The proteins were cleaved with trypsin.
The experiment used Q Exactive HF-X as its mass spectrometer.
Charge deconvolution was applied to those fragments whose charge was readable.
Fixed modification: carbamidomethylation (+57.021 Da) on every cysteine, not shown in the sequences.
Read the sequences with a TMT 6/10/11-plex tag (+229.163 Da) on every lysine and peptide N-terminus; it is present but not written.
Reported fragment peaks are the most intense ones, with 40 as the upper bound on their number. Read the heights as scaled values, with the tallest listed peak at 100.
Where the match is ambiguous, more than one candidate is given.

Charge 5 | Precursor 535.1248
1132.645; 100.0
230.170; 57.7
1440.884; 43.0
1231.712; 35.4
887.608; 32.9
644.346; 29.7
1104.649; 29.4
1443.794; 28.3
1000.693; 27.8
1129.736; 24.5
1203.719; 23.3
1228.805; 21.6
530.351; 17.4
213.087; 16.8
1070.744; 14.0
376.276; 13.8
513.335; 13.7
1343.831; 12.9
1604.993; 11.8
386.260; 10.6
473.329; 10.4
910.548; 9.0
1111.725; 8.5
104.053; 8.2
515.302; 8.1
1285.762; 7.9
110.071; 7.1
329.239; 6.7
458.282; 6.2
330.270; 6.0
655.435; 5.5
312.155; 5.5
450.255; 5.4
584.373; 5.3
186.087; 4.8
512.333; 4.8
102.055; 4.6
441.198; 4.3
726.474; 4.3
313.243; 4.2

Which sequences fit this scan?
VEGEMKVPDVEIKGPK
Est. probability: 0.99
Other possibilities: none close

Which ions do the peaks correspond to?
{"102.055": "imm(E)", "104.053": "imm(M)", "213.087": "int(PD)", "230.170": "cleaved tag", "312.155": "int(VPD)", "329.239": "b1", "376.276": "y1", "441.198": "int(PDVE)", "458.282": "b2", "473.329": "y2", "515.302": "b3", "530.351": "y3", "644.346": "b4", "887.608": "y4", "1000.693": "y5", "1104.649": "a6", "1111.725": "y6-H2O", "1129.736": "y6", "1132.645": "b6", "1203.719": "a7", "1228.805": "y7", "1231.712": "b7", "1343.831": "y8", "1440.884": "y9", "1443.794": "b9"}

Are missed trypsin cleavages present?
2 found, after K6 and K13.

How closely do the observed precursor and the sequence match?
The m/z calculates to 535.1233, so the error is +2.8 ppm.

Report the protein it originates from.
Neuroblast differentiation-associated protein AHNAK (AHNAK, Q09666), residues 1220 to 1235.

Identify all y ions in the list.
y1, y2, y3, y4, y5, y6, y7, y8 and y9.